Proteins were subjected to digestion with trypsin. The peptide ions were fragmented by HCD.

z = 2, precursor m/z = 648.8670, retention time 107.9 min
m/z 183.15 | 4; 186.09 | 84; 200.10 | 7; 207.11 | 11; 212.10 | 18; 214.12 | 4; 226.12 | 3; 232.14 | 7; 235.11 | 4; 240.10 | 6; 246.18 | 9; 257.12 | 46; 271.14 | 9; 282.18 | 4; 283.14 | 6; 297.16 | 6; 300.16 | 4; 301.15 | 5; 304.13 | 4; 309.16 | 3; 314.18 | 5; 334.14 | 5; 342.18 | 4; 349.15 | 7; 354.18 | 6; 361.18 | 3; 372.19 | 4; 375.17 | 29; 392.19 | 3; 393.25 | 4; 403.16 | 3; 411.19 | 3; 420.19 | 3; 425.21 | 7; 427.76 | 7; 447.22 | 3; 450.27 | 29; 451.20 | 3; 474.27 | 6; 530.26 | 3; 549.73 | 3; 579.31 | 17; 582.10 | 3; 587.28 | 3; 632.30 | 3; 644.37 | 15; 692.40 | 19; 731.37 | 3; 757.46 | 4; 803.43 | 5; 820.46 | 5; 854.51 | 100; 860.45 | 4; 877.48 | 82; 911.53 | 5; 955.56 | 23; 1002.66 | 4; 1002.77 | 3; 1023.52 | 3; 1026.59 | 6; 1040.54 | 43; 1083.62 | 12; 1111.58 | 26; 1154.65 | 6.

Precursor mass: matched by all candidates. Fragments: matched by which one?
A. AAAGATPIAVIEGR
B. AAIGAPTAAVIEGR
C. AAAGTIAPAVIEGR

Best fit: A
Matching b and y ions: 14 for A, 5 for B and 10 for C.

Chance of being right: 99%
Peaks accounted for: y(2) = 232.14 | y(3) = 361.18 | y(4) = 474.27 | y(6) = 644.37 | y(7) = 757.46 | y(8) = 854.51 | y(8)(2+) = 427.76 | y(9) = 955.56 | y(10) = 1026.59 | y(11) = 1083.62 | y(12) = 1154.65 | b(3) = 214.12 | b(4) = 271.14 | b(5) = 342.18 | b(6)-H2O = 425.21 | a(5) = 314.18 | AAG internal = 200.10 | PIA internal = 282.18 | IEG internal = 300.16 | AGAT internal = 301.15
Probably mixed in: ANAYGQLEGFVK [z=2] - b(2) = 186.09 | y(2) = 246.18 | b(3) = 257.12 | y(3) = 393.25 | b(4) = 420.19 | y(4) = 450.27 | y(5) = 579.31 | y(6) = 692.40 | y(7) = 820.46 | y(8) = 877.48 | y(9) = 1040.54 | y(10) = 1111.58